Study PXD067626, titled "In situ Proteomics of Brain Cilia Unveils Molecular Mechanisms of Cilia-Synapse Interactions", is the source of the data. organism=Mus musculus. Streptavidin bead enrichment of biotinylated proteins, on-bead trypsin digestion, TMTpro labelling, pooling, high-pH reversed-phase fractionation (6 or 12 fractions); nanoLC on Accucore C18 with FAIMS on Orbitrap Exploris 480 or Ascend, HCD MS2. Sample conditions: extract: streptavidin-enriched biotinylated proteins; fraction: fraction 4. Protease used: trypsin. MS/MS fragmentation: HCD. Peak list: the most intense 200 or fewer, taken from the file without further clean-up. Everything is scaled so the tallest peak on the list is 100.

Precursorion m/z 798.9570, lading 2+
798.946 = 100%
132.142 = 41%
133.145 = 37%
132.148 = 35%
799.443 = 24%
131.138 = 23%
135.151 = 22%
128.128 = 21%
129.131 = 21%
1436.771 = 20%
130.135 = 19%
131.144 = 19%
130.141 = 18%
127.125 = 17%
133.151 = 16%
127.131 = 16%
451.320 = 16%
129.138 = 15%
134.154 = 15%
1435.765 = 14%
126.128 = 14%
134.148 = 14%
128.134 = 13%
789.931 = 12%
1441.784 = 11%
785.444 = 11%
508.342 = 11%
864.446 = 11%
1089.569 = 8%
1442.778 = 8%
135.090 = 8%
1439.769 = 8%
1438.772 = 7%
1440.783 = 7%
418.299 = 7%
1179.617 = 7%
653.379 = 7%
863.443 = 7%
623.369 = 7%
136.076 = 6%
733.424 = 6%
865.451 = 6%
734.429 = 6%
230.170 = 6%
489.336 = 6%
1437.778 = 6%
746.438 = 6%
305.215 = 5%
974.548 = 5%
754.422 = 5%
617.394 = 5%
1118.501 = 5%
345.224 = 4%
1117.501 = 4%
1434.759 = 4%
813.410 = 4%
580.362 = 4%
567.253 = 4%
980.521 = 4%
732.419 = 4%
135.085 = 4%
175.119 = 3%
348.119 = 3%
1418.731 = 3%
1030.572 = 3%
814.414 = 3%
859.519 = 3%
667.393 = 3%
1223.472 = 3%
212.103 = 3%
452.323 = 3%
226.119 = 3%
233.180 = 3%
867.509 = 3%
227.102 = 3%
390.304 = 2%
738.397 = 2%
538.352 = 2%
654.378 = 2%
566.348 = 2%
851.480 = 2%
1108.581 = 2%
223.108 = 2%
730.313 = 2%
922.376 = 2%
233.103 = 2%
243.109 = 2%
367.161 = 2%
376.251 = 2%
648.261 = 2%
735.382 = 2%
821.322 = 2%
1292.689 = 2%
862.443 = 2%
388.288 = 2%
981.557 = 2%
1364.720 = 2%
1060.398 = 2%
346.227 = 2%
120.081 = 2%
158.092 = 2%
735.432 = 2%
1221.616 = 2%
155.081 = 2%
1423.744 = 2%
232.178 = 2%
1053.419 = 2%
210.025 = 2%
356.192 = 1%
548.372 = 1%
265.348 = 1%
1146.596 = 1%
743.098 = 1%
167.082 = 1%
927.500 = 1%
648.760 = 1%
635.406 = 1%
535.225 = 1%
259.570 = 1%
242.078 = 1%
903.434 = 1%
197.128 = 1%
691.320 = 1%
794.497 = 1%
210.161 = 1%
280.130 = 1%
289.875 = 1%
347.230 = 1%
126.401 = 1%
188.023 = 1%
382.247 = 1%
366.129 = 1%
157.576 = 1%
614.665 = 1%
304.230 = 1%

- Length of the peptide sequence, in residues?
  Peptide length = 9 residues.

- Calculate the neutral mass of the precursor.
  It comes to 1595.899 Da, via (m/z − 1.00728) × 2.

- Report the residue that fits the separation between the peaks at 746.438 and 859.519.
  Observed 113.081, residue mass 113.084, matched to leucine or isoleucine (L/I).

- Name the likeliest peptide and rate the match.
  {"[+304.2071]-LAQELDDGK[+304.2071]": "99%"}

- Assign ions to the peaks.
  reporter ion = 126.128; reporter ion = 127.125; reporter ion = 127.131; reporter ion = 128.128; reporter ion = 128.134; reporter ion = 129.131; reporter ion = 129.138; reporter ion = 130.135; reporter ion = 130.141; reporter ion = 131.138; reporter ion = 131.144; reporter ion = 132.142; reporter ion = 132.148; reporter ion = 133.145; reporter ion = 133.151; reporter ion = 134.148; reporter ion = 134.154; reporter ion = 135.151; cleaved tag = 305.215; a1 = 390.304; b1 = 418.299; y1 = 451.320; y1 M+1 = 452.323; b2 = 489.336; y2 = 508.342; b3 = 617.394; y3 = 623.369; y4 = 738.397; b4 = 746.438; y5 = 851.480; b5 = 859.519; b6 = 974.548; y6 = 980.521; b7 = 1089.569; y7 = 1108.581; b8 = 1146.596; y8 = 1179.617

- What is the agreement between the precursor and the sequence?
  Error in ppm: -1.3 (calculated m/z 798.9581).